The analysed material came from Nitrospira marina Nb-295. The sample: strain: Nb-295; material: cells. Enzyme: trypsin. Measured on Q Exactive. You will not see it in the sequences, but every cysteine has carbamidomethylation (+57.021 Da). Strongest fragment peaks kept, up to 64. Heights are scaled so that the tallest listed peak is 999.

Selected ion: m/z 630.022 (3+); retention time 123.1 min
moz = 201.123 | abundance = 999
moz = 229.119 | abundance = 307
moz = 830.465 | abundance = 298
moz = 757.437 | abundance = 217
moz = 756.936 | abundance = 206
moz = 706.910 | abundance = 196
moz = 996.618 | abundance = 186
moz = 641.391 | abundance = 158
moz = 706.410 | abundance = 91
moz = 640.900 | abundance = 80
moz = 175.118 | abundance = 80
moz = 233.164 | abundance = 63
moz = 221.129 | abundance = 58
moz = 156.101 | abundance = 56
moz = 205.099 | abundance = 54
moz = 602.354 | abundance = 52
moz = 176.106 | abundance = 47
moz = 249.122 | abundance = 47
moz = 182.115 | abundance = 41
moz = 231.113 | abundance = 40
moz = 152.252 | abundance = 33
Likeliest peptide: DIFTMGARPIALLNSLR
Confidence: probable, 90%
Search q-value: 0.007
Observed mass: 1887.044 Da
Residues whose order the peaks leave open: D1-I2, G6-R8, P9-L12, L13-L16
Annotated peaks: y1 = 175.118; a2 = 201.123; internal FT-CO = 221.129; b2 = 229.119; internal FT-H2O = 231.113; internal FT = 249.122; y5 = 602.354; y12^2 = 640.900; y13^2 = 706.410; y14^2 = 756.936; y14^2 isotope = 757.437; y15^2 = 830.465; y9 = 996.618